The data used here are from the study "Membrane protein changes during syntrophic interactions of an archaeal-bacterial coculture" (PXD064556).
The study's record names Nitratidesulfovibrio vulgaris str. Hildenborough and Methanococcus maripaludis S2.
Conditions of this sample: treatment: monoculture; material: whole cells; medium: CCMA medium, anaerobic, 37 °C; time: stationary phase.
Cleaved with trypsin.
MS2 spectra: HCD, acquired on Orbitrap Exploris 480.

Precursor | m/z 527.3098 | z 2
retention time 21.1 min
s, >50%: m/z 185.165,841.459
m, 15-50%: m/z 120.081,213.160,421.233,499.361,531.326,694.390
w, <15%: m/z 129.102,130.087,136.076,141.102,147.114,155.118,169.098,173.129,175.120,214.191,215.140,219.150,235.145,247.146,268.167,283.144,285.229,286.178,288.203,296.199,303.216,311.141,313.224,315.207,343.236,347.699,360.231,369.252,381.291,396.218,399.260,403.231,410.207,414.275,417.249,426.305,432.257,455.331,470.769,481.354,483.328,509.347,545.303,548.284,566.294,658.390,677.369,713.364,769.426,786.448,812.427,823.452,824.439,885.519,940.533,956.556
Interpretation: LVFYVERK 99%
Molecular formula: C51H80N12O12
Precursor error: +3.0 ppm
Explained intensity: 63%
Source protein: Large ribosomal subunit protein uL23 (rpl23, Q6LX09)
Residues: 26-33
Species: Methanococcus maripaludis
Observed mass: 1052.605 Da
Peak labels: 147.114 y1, 303.216 y2, 432.257 y3, 531.326 y4, 694.390 y5, 347.699 y5++, 841.459 y6, 421.233 y6++, 940.533 y7, 470.769 y7++, 213.160 b2, 360.231 b3, 129.102 y1-H2O, 130.087 y1-NH3, 677.369 y5-NH3, 823.452 y6-H2O, 824.439 y6-NH3, 185.165 a2, 219.150 internal-VF-CO, 247.146 internal-VF, 283.144 internal-FY-CO, 311.141 internal-FY, 410.207 internal-VFY, 548.284 internal-YVER, 120.081 immonium F, 136.076 immonium Y